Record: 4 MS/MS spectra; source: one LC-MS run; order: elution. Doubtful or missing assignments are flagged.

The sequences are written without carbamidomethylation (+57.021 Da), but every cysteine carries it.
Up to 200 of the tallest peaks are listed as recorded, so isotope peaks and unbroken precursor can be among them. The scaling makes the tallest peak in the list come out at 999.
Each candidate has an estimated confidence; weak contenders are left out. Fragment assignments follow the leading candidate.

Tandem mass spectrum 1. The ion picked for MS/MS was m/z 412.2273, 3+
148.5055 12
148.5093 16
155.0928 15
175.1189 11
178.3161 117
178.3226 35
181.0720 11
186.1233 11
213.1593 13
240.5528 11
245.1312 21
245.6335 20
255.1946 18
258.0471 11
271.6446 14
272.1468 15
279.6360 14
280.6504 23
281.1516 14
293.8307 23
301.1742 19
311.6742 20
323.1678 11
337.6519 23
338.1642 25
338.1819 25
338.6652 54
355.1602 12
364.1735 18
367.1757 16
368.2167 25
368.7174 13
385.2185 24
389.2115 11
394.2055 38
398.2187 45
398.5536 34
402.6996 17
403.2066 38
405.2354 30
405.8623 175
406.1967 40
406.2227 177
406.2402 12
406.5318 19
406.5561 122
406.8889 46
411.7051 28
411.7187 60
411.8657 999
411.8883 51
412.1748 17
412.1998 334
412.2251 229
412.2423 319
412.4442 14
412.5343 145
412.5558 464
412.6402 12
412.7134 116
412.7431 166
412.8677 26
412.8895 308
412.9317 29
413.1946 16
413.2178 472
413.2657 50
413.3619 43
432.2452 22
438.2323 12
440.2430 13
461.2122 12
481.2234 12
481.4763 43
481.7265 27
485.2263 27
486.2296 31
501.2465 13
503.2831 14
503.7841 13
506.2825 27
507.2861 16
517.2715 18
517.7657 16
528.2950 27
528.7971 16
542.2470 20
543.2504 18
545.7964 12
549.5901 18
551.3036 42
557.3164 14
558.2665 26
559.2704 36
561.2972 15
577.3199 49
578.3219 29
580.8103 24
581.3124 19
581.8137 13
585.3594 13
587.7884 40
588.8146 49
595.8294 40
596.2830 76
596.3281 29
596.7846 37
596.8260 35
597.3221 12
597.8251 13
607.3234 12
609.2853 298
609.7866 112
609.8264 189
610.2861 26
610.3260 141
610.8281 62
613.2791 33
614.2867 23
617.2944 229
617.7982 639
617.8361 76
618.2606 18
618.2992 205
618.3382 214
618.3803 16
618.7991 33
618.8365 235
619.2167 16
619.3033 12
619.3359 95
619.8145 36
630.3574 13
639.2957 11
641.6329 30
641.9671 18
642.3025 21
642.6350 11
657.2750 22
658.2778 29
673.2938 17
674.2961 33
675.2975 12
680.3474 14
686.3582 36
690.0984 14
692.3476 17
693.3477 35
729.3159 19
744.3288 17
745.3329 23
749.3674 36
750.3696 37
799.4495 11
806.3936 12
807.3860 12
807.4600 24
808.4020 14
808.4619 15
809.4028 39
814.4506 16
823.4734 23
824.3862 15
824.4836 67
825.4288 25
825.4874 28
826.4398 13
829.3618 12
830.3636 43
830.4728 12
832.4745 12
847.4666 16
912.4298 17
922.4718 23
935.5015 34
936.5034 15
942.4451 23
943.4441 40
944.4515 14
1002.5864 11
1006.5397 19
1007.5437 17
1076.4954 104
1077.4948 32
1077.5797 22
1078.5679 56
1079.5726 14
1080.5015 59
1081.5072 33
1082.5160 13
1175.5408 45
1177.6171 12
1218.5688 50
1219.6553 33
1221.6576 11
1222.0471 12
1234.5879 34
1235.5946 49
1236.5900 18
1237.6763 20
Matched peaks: 175.12 y1, 551.30 y5, 311.67 y6++, 368.22 y7++, 432.25 y8++, 503.28 y10++, 301.17 z3, 438.23 z4, 847.47 z8, 545.80 z11++, 389.21 c4, 517.27 c5, 630.36 c6, 935.50 c9, 1006.54 c10, 1077.58 c11, 355.16 b4-NH3, 406.22 parent-H2O+++, 412.23 parent+++, 617.84 parent++, 368.72 y7++ M+1, 406.56 parent-H2O+++ M+1, 406.89 parent-H2O+++ M+2, 503.78 y10++ M+1, 936.50 c9 M+1, 1007.54 c10 M+1
Best candidate: QTAAQLAPHAAR
Match probability: 99%
Other contenders: none
Monoisotopic mass: 1233.6578 Da
Precursor error: +1.8 ppm

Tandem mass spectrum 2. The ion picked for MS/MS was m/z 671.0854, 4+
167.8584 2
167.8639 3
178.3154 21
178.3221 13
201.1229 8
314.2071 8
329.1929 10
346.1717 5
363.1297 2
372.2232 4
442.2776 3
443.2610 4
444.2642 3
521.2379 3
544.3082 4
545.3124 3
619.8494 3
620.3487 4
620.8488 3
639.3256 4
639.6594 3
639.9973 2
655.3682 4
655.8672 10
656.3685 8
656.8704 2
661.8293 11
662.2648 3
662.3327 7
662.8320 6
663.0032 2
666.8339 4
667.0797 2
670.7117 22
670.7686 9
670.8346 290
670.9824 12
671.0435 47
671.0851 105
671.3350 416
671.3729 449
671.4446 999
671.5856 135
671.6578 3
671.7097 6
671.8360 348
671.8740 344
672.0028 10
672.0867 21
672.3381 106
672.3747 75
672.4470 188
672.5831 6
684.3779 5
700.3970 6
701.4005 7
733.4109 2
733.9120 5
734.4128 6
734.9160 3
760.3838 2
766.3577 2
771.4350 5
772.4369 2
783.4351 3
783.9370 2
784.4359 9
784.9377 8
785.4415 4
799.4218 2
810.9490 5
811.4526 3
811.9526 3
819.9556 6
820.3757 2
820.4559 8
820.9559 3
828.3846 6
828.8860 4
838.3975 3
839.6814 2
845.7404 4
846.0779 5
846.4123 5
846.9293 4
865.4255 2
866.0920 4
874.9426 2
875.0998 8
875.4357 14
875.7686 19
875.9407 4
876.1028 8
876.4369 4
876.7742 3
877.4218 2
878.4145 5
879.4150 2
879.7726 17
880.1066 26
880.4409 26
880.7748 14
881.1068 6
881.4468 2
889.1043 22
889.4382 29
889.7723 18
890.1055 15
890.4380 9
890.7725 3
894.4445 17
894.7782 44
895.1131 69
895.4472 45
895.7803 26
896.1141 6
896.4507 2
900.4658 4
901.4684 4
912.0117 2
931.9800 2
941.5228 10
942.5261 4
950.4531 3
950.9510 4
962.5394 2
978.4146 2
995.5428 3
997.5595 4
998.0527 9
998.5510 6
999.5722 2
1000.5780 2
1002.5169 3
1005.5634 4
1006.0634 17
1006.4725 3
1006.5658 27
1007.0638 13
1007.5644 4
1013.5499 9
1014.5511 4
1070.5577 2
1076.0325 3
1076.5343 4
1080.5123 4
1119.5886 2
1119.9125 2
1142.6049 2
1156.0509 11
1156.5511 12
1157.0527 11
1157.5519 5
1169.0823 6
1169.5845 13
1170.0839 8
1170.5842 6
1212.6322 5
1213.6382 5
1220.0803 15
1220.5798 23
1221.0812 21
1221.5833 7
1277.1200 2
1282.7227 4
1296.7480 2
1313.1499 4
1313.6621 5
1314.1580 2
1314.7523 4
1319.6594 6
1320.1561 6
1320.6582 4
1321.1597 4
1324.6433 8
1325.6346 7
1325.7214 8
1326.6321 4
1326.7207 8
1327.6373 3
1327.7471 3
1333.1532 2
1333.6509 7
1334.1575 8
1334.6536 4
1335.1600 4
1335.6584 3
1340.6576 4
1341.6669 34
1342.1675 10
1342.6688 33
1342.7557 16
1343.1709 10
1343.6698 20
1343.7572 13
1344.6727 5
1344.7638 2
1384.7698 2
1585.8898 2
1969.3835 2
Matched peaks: 766.36 y6, 828.38 y15++, 820.38 z15++, 950.45 z17++, 1169.08 z21++, 865.43 z23+++, 639.33 b18+++, 663.00 b19+++, 845.74 b23+++, 346.17 c3, 783.44 c7, 760.38 c13++, 1002.52 c19++, 1076.03 c20++, 1156.05 c21++, 1220.08 c22++, 666.83 parent-NH3++++, 671.09 parent++++, 894.44 parent+++, 639.66 b18+++ M+1, 640.00 b18+++ M+2, 667.08 parent-NH3++++ M+1, 828.89 y15++ M+1, 846.08 b23+++ M+1, 846.41 b23+++ M+2, 894.78 parent+++ M+1, 895.11 parent+++ M+2, 895.45 parent+++ M+3, 950.95 z17++ M+1, 1076.53 c20++ M+1, 1156.55 c21++ M+1, 1157.05 c21++ M+2, 1157.55 c21++ M+3, 1169.58 z21++ M+1, 1170.08 z21++ M+2, 1170.58 z21++ M+3, 1220.58 c22++ M+1, 1221.08 c22++ M+2, 1221.58 c22++ M+3
Best candidate: AEQNLPIFIHSHDTAGLAAM[Oxidation]CQLK
Match probability: 90%
Other contenders: none
Monoisotopic mass: 2680.3101 Da
Precursor error: +0.9 ppm
Looks chimeric with: LAAESIDVTLPGR (2+), giving 329.19 y3, 442.28 y4, 799.42 b8, 900.47 b9, 1013.55 b10

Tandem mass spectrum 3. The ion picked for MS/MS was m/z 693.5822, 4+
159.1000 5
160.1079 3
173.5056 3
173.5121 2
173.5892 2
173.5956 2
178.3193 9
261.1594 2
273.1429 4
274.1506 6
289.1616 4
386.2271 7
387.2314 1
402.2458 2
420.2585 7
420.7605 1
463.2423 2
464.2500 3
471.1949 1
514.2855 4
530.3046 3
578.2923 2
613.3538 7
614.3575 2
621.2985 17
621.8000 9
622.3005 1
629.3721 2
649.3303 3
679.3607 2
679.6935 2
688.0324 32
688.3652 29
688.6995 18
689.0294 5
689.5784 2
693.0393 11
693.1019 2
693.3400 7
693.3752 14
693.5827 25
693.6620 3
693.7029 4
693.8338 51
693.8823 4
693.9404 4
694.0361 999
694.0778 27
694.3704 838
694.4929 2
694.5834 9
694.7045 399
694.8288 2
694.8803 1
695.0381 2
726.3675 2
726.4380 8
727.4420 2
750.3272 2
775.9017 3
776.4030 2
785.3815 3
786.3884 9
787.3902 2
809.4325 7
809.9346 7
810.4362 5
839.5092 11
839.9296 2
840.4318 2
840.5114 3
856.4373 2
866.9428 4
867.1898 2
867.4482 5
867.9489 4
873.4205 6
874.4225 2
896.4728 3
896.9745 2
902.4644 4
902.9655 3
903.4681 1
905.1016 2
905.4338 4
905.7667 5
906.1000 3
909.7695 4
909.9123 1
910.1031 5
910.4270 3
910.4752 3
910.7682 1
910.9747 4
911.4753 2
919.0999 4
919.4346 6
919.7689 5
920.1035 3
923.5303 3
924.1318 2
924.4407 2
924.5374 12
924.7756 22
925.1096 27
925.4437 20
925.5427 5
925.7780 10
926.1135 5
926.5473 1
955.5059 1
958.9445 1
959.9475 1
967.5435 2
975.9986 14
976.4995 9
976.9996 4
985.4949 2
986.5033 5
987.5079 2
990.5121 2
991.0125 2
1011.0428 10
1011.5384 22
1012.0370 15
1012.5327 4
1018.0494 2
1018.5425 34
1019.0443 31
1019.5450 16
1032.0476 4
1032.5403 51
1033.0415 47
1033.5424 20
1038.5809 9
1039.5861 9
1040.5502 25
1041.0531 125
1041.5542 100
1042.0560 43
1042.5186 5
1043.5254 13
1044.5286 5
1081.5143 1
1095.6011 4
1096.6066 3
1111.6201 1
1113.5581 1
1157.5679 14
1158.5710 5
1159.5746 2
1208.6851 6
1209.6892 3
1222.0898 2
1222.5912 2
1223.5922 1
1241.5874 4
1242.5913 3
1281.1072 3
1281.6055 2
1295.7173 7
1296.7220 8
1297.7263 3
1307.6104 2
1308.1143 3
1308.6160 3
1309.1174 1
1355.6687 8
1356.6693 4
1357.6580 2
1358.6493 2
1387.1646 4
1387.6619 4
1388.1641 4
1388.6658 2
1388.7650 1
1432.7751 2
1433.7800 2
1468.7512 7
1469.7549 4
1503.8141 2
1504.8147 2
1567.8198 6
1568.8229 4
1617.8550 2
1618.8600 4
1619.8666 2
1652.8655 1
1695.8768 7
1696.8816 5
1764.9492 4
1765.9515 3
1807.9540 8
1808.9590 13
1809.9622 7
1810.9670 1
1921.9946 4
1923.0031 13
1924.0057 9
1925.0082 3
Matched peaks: 159.10 z1, 856.44 z9, 955.51 z10, 1281.11 z25++, 873.42 z26+++, 471.19 c5, 750.33 c8, 1081.51 c11, 958.94 c18++, 1307.61 c26++, 693.58 parent++++, 924.44 parent+++, 693.83 parent++++ M+1, 1281.61 z25++ M+1, 1308.11 c26++ M+1, 1308.62 c26++ M+2, 1309.12 c26++ M+3
Best candidate: HGDSGAAHFIAEHVCPNVAIINGGDGR
Match probability: 80%
Other contenders: HGDSGAAHFIAEHVCPNVAIINGDGGR (10%)
The order of two neighbouring residues is in doubt.
Looks chimeric with: IFADNAHSIGNTPLVQINR (3+), giving 261.16 b2, 289.16 y2, 402.25 y3, 530.30 y4, 629.37 y5, 839.51 y7, 1111.62 y10, 1241.59 b12

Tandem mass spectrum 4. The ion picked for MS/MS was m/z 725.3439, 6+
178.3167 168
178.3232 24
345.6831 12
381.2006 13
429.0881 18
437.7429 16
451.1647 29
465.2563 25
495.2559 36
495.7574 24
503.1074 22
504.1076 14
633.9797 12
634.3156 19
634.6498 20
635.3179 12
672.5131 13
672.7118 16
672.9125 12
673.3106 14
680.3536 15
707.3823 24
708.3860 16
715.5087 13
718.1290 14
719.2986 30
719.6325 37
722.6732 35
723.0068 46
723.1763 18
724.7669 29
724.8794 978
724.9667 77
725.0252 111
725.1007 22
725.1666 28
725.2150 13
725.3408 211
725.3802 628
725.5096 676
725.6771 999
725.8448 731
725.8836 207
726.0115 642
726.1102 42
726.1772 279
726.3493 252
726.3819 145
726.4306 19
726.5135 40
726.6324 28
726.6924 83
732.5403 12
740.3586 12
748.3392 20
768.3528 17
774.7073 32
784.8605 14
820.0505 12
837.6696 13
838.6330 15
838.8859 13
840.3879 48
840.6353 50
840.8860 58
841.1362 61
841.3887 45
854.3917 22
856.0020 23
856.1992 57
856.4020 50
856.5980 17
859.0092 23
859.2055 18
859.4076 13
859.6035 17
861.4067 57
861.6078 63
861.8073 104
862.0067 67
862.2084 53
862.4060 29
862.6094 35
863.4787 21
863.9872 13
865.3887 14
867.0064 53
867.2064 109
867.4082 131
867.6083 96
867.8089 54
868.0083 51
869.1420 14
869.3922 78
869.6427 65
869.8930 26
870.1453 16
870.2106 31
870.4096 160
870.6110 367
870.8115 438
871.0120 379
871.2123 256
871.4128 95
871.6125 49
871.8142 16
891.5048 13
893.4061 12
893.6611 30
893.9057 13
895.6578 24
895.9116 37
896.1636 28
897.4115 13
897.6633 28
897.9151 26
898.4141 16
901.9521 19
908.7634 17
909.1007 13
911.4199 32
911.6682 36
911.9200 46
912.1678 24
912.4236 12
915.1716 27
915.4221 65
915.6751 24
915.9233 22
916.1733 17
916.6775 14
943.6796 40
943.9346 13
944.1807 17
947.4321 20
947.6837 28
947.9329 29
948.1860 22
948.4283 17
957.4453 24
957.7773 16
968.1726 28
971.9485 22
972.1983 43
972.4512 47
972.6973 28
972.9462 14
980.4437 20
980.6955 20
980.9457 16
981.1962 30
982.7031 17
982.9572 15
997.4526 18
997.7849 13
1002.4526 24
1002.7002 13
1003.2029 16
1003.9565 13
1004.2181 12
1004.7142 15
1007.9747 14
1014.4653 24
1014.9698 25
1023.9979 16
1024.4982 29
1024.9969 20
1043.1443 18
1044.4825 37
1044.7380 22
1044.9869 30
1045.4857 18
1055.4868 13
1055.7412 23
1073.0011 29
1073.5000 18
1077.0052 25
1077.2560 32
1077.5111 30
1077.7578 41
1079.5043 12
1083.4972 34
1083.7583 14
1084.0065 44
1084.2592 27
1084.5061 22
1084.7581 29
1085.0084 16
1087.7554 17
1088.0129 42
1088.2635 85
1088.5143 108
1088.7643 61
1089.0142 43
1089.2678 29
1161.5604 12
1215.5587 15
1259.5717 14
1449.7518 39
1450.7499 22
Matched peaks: 1259.57 y22++, 1002.45 y26+++, 740.36 z13++, 1014.47 z18++, 345.68 b5++, 381.20 b6++, 437.74 b7++, 495.26 b8++, 465.26 c3, 707.38 c5, 891.50 c7, 680.35 c12++, 1024.00 c18++, 725.34 parent^6, 870.21 parent^5, 495.76 b8++ M+1, 708.39 c5 M+1, 725.51 parent^6 M+1, 725.68 parent^6 M+2, 725.84 parent^6 M+3, 1014.97 z18++ M+1, 1024.50 c18++ M+1, 1025.00 c18++ M+2
Best candidate: RYQLEAIDPQAGEPFNAEHHQAMAM[Oxidation]QESHDLEPNSVIK
Match probability: 50%
Other contenders: RYQLEAIDPQAGEPFNAEHHQAM[Oxidation]AMQESHDLEPNSVIK (40%)
Localization is not certain.

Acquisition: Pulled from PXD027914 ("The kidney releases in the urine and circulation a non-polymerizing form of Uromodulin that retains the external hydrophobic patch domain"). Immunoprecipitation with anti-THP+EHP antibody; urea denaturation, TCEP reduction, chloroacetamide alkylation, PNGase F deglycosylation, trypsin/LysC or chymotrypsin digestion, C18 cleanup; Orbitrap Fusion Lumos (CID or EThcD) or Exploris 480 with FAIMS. Sample details: organism: Homo sapiens; method: Orbitrap Fusion Lumos, trypsin digest, EThcD. The sample was digested using trypsin. Fragment ions were generated by EThcD.